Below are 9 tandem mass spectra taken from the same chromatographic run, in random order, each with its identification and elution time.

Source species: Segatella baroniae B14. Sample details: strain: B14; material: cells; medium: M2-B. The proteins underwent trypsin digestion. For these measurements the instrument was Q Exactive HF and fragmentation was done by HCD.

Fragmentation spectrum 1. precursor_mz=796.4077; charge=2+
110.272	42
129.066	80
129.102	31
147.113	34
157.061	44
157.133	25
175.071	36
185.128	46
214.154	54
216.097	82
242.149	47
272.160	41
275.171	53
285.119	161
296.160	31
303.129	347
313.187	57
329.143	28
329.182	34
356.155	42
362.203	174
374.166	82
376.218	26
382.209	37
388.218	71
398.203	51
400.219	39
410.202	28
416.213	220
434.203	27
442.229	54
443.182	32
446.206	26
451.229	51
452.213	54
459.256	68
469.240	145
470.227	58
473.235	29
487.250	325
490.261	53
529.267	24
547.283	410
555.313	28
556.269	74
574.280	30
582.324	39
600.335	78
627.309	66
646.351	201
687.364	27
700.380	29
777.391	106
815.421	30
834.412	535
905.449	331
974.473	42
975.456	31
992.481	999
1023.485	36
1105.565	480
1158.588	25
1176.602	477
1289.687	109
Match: SSQIAISAGMVGQSGAK (confidence 99%)
Assigned peaks: 992.481 (y11+); 834.412 (y9+); 1105.565 (y12+); 1176.602 (y13+); 547.283 (y6+); 303.129 (b3+); 905.449 (y10+); 487.250 (b5+); 416.213 (b4+); 646.351 (y7+); 362.203 (y4+); 285.119 (b3-H2O+); 469.240 (b5-H2O+); 1289.687 (y14+); 777.391 (y8+); 216.097 (int. SQ); 129.066 (int. AG); 600.335 (b6+); 388.218 (a4+); 459.256 (a5+); 470.227 (b5-NH3+); 313.187 (int. QIA); 214.154 (int. QI-CO); 275.171 (y3+); 490.261 (y5+); 398.203 (b4-H2O+); 242.149 (int. QI); 185.128 (int. IA); 157.061 (b2-H2O+); 974.473 (y11-H2O+); 272.160 (int. AIS); 400.219 (int. SQIA); 582.324 (b6-H2O+); 175.071 (b2+); 329.182 (int. SQI); 147.113 (y1+); 129.102 (y1-H2O+); 975.456 (y11-NH3+); 815.421 (b9+); 473.235 (y5-NH3+); 687.364 (b7+); 157.133 (int. IA-CO); 1158.588 (y13-H2O+); 529.267 (y6-H2O+)
tR = 52.6 min

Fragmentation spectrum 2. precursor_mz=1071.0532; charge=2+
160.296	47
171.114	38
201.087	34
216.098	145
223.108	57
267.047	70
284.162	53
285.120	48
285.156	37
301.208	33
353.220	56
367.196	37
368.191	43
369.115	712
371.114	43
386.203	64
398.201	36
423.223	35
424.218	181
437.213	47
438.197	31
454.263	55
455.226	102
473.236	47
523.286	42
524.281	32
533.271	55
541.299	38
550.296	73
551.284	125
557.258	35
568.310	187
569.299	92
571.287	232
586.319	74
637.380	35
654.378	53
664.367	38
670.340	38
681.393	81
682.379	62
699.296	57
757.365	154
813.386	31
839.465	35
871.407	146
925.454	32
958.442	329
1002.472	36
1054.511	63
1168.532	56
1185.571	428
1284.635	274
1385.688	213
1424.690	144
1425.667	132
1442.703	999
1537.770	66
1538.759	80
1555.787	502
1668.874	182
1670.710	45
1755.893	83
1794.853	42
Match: GLNTSLLGTVNLSNWFGGYK (confidence 99%)
Assigned peaks: 1442.703 (y13+); 1555.787 (y14+); 1185.571 (y10+); 958.442 (y8+); 1284.635 (y11+); 571.287 (y5+); 1385.688 (y12+); 568.310 (b6-H2O+); 1668.874 (y15+); 424.218 (y4+); 757.365 (y6+); 871.407 (y7+); 216.098 (int. NT); 1424.690 (y13-H2O+); 1425.667 (y13-NH3+); 455.226 (b5-H2O+); 1755.893 (y16+); 681.393 (b7-H2O+); 1538.759 (y14-NH3+); 586.319 (b6+); 1537.770 (y14-H2O+); 386.203 (b4+); 682.379 (b7-NH3+); 1168.532 (y10-NH3+); 473.236 (b5+); 368.191 (b4-H2O+); 171.114 (b2+); 367.196 (y3+); 285.156 (b3+); 839.465 (b9-H2O+)
tR = 88.6 min

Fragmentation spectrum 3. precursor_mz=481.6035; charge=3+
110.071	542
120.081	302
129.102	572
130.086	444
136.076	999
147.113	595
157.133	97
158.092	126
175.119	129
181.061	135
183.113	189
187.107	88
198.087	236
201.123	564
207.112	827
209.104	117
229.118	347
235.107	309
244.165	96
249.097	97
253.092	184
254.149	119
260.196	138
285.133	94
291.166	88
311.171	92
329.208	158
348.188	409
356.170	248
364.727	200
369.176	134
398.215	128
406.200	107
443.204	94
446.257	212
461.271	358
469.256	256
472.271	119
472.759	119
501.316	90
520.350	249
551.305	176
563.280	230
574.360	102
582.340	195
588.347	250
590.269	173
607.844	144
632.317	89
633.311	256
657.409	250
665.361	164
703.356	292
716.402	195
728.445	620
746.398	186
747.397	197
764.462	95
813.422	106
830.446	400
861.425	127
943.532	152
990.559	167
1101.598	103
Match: IDLSALNQSTRPK (confidence 99%)
Assigned peaks: 147.113 (y1+); 129.102 (y1-H2O+); 201.123 (a2+); 130.086 (y1-NH3+); 830.446 (y7+); 229.118 (b2+); 588.347 (y5+); 716.402 (y6+); 551.305 (y10++); 665.361 (y12++); 943.532 (y8+); 607.844 (y11++); 472.271 (y8++); 813.422 (y7-NH3+); 1101.598 (y10+); 244.165 (y2+); 501.316 (y4+)
Probably co-isolated: AYAHFLLK [z=2] - 235.107 (b2+); 260.196 (y2+); 443.204 (b4+); 520.350 (y4+); 590.269 (b5+); 657.409 (y5+); 703.356 (b6+); 728.445 (y6+)
tR = 52.4 min

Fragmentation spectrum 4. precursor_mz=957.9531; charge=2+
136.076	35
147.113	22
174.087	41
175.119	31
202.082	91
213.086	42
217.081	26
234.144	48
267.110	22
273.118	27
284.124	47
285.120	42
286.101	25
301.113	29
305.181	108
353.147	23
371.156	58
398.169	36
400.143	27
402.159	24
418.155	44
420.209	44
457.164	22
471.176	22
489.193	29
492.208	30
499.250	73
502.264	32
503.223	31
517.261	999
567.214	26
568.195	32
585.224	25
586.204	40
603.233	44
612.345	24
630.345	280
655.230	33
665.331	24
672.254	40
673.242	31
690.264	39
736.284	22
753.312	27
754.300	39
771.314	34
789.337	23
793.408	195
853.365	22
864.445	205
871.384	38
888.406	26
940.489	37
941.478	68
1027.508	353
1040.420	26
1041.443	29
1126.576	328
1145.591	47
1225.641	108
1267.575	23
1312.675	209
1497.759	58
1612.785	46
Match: NSTDGQSVVYAYLPDASK (confidence 99%)
Assigned peaks: 517.261 (y5+); 1027.508 (y9+); 1126.576 (y10+); 630.345 (y6+); 1312.675 (y12+); 864.445 (y8+); 793.408 (y7+); 1225.641 (y11+); 305.181 (y3+); 202.082 (b2+); 499.250 (y5-H2O+); 371.156 (int. PDAS); 1497.759 (y14+); 234.144 (y2+); 284.124 (int. PDA); 1612.785 (y15+); 418.155 (b4+); 420.209 (y4+); 603.233 (b6+); 213.086 (int. PD); 285.120 (b3-H2O+); 174.087 (a2+); 586.204 (b6-NH3+); 672.254 (b7-H2O+); 690.264 (b7+); 871.384 (b9-NH3+); 398.169 (int. YAY); 136.076 (immonium Y); 673.242 (b7-NH3+); 301.113 (int. DGQ); 273.118 (int. GQS); 400.143 (b4-H2O+); 217.081 (int. TD); 888.406 (b9+); 286.101 (b3-NH3+); 585.224 (b6-H2O+); 402.159 (int. TDGQ); 789.337 (b8+); 457.164 (b5-H2O+); 147.113 (y1+)
tR = 63.8 min

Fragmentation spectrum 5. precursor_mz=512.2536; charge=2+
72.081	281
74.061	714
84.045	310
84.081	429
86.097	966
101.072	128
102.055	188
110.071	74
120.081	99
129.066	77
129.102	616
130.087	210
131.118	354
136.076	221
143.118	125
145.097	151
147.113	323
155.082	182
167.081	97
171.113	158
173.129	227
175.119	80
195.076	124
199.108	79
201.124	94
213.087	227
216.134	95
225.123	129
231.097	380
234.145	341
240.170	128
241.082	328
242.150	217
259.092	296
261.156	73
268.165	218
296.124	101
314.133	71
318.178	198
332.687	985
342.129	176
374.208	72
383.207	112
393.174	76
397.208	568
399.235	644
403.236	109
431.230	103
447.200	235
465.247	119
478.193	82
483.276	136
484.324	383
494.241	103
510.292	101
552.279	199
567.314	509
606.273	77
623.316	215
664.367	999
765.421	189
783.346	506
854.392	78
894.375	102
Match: EETPGIYSK (confidence 99%)
Assigned peaks: 664.367 (y6+); 332.687 (y6++); 86.097 (immonium L/I); 74.061 (immonium T); 129.102 (y1-H2O+); 397.208 (y3+); 567.314 (y5+); 84.081 (immonium K-NH3); 231.097 (a2+); 234.145 (y2+); 241.082 (b2-H2O+); 147.113 (y1+); 84.045 (immonium E-H2O); 259.092 (b2+); 136.076 (immonium Y); 268.165 (int. PGI); 130.087 (y1-NH3+); 765.421 (y7+); 102.055 (a1+); 155.082 (int. PG); 342.129 (b3-H2O+); 171.113 (int. GI); 143.118 (int. GI-CO); 383.207 (y7++); 431.230 (int. PGIY); 510.292 (y4+); 216.134 (y2-H2O+); 199.108 (int. TP); 374.208 (y7-H2O++)
tR = 36.0 min

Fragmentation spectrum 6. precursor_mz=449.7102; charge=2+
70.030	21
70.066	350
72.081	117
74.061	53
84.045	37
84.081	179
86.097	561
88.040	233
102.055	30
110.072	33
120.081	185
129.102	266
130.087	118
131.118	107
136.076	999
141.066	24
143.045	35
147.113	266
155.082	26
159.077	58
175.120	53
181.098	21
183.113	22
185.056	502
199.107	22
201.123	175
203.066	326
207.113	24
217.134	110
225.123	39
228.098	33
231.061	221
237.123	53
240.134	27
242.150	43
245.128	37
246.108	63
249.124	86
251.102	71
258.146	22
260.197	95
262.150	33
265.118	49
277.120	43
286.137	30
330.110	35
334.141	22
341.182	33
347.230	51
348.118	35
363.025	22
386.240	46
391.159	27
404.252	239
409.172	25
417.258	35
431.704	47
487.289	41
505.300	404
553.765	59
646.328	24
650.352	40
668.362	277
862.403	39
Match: DDYTGSLK (confidence 99%)
Assigned peaks: 136.076 (immonium Y); 86.097 (immonium L/I); 505.300 (y5+); 203.066 (a2+); 668.362 (y6+); 129.102 (y1-H2O+); 147.113 (y1+); 404.252 (y4+); 88.040 (a1+); 231.061 (b2+); 84.081 (immonium K-NH3); 201.123 (int. SL); 130.087 (y1-NH3+); 260.197 (y2+); 246.108 (int. TGS); 159.077 (int. TG); 237.123 (int. YT-CO); 74.061 (immonium T); 347.230 (y3+); 265.118 (int. YT); 386.240 (y4-H2O+); 487.289 (y5-H2O+); 650.352 (y6-H2O+); 228.098 (int. TGS-H2O); 240.134 (int. GSL-H2O); 409.172 (int. YTGS); 141.066 (int. TG-H2O); 183.113 (int. SL-H2O); 258.146 (int. GSL)
tR = 35.5 min

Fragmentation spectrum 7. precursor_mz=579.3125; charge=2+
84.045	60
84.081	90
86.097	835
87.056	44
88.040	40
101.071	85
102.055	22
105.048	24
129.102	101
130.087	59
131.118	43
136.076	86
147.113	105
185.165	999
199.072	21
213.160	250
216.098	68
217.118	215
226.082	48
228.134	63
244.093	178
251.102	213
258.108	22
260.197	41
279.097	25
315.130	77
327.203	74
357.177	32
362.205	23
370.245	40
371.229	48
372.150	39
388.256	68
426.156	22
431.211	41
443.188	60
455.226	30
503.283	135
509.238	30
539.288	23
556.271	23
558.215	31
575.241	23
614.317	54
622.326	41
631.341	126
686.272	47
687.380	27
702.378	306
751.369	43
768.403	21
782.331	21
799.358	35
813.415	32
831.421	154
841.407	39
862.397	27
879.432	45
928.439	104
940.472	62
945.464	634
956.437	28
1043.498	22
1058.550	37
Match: VINEAQDQIK (confidence 99%)
Assigned peaks: 185.165 (a2+); 86.097 (immonium L/I); 945.464 (y8+); 702.378 (y6+); 213.160 (b2+); 244.093 (int. NE); 831.421 (y7+); 503.283 (y4+); 631.341 (y5+); 147.113 (y1+); 928.439 (y8-NH3+); 129.102 (y1-H2O+); 84.081 (immonium K-NH3); 101.071 (immonium Q); 315.130 (int. NEA); 327.203 (b3+); 216.098 (int. NE-CO); 388.256 (y3+); 228.134 (int. IN); 443.188 (int. NEAQ); 84.045 (immonium E-H2O); 130.087 (y1-NH3+); 614.317 (y5-NH3+); 371.229 (y3-NH3+); 226.082 (int. NE-H2O); 87.056 (immonium N); 260.197 (y2+); 370.245 (y3-H2O+); 88.040 (immonium D); 372.150 (int. QDQ); 1058.550 (y9+); 357.177 (int. INE); 813.415 (y7-H2O+); 102.055 (immonium E)
Probably co-isolated: DYQELM[Oxidation]NTK [z=2] - 279.097 (b2+); 362.205 (y3+); 509.238 (y4+); 622.326 (y5+); 751.369 (y6+)
tR = 35.4 min

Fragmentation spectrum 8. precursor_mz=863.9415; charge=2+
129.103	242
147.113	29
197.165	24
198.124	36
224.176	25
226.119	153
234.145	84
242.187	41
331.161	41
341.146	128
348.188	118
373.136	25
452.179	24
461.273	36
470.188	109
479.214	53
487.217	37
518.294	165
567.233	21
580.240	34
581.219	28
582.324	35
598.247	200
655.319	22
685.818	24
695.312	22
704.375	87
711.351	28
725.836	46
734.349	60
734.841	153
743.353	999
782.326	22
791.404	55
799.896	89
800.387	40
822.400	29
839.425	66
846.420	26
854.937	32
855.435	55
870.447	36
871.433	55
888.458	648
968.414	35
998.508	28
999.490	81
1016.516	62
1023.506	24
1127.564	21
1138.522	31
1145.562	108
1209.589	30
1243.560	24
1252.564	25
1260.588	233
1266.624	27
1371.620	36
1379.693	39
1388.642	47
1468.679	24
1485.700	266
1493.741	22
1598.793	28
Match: KLPQDEQPSWGLNSK (confidence 99%)
Assigned peaks: 743.353 (y13++); 888.458 (y8+); 1485.700 (y13+); 129.103 (y1-H2O+); 1260.588 (y11+); 598.247 (int. PQDEQ); 518.294 (y5+); 226.119 (int. PQ); 734.841 (y13-NH3++); 341.146 (int. PQD); 348.188 (y3+); 470.188 (int. PQDE); 1145.562 (y10+); 799.896 (y14++); 704.375 (y6+); 234.145 (y2+); 999.490 (y9-NH3+); 839.425 (b7+); 1016.516 (y9+); 734.349 (y13-H2O++); 871.433 (y8-NH3+); 791.404 (y7+); 855.435 (precursor-NH3++); 1388.642 (y12+); 242.187 (b2+); 331.161 (y3-NH3+); 1379.693 (b12+); 1371.620 (y12-NH3+); 198.124 (int. PQ-CO); 870.447 (y8-H2O+); 461.273 (y4+); 582.324 (b5+); 854.937 (precursor-H2O++); 1209.589 (b10+); 147.113 (y1+); 822.400 (b7-NH3+); 998.508 (y9-H2O+); 1598.793 (y14+); 1266.624 (b11+); 373.136 (int. QDE); 224.176 (b2-H2O+); 1023.506 (b9+); 685.818 (y12-H2O++); 1243.560 (y11-NH3+); 1468.679 (y13-NH3+); 655.319 (int. PSWGLN); 1493.741 (b13+)
tR = 50.3 min

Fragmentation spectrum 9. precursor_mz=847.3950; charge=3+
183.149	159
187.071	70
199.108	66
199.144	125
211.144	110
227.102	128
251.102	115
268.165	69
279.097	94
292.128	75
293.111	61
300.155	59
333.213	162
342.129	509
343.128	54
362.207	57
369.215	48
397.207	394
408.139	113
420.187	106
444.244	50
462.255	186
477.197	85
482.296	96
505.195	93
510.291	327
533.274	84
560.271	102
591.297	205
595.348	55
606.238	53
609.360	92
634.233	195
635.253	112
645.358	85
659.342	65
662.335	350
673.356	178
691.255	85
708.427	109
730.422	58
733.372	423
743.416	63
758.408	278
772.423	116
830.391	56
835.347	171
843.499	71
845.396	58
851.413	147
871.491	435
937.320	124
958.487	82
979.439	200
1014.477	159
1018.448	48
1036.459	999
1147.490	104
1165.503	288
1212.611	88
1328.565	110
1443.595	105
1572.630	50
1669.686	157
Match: VVYPIGEIPEDYEGMDAAEESVK (confidence 99%)
Assigned peaks: 1036.459 (y10+); 342.129 (int. PED); 871.491 (b8+); 733.372 (y7+); 397.207 (int. PIGE); 662.335 (y6+); 510.291 (int. PIGEI); 1165.503 (y11+); 758.408 (b7+); 591.297 (y5+); 979.439 (y9+); 634.233 (int. PEDYE); 462.255 (y4+); 835.347 (y15++); 333.213 (y3+); 183.149 (int. PI-CO); 1669.686 (y15+); 227.102 (int. PE); 199.144 (b2+); 251.102 (int. DY-CO); 408.139 (int. EDY); 211.144 (int. PI); 1328.565 (y12+); 1443.595 (y13+); 1147.490 (y11-H2O+); 279.097 (int. DY); 505.195 (int. PEDY); 1212.611 (b11+); 691.255 (int. PEDYEG); 843.499 (a8+); 187.071 (int. GE); 268.165 (int. PIG); 199.108 (int. PE-CO); 293.111 (int. YE); 300.155 (int. IGE); 362.207 (b3+); 830.391 (y8-H2O+); 1572.630 (y14+); 444.244 (y4-H2O+); 1018.448 (y10-H2O+)
tR = 72.7 min